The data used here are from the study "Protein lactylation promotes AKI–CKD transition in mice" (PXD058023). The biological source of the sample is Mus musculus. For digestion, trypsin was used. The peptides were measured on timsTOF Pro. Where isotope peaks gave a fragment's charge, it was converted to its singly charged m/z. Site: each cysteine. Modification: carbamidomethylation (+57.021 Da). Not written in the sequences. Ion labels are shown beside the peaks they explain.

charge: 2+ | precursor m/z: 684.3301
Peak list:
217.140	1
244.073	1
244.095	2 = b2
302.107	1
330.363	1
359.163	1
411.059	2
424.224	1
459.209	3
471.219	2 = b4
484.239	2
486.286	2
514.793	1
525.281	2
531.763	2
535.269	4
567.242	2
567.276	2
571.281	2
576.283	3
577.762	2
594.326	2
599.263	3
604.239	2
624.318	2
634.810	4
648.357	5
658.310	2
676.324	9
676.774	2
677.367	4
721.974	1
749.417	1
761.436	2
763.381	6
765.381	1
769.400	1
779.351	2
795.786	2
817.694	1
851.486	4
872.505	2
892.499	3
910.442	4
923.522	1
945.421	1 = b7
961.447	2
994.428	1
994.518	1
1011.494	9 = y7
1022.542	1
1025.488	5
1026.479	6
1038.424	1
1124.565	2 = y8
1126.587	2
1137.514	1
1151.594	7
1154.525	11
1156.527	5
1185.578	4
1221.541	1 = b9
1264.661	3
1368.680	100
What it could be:
1) DQLNEM[+15.9949]K[+70.0419]EFK [30%]
2) DQLNEM[+15.9949]KEFK[+70.0419] [10%]
The fragments leave the site open.